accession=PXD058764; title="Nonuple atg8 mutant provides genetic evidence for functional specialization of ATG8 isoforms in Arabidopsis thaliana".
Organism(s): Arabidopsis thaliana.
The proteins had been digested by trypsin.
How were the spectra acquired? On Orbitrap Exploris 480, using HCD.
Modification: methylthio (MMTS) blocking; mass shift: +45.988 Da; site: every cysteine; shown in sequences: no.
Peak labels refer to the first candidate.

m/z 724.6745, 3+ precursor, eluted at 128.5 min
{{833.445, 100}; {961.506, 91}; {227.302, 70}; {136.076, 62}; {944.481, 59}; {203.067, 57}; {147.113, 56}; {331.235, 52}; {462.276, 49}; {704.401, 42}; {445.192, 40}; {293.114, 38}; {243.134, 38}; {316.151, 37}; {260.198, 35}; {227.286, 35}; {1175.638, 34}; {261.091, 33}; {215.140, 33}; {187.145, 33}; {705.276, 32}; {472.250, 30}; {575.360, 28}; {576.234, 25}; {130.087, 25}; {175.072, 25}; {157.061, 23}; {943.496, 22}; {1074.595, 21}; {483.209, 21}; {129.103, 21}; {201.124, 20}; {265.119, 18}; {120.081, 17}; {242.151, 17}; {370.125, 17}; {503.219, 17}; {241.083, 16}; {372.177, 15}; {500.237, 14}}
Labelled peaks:
129.103,y1-H2O
130.087,y1-NH3
136.076,immonium Y
147.113,y1
175.072,a2
187.145,int TL-CO
203.067,b2
215.140,int TL
242.151,int LQ
243.134,int LE
260.198,y2
261.091,int EM
265.119,int Q(deam)Y-CO
293.114,int Q(deam)Y
316.151,b3
331.235,y3
372.177,int EEL
445.192,b4
462.276,y4
472.250,y8-H2O^2
500.237,int LQEE
503.219,int LEMQ(deam)
575.360,y5
576.234,b5
704.401,y6
705.276,b6
833.445,y7
943.496,y8-H2O
944.481,y8-NH3
961.506,y8
1074.595,y9
1175.638,y10
Call: SDLEMQ(deam)YETLQEELMALK, 98%
Modified residues: deamidation on Q6
Monoisotopic mass: 2171.0014 Da
Intensity explained: 85%
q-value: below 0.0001
Protein match: Keratin, type I cytoskeletal 9 (KRT9, P35527)
Organism: Homo sapiens
Order taken from the database: S1-D2, Y7-E8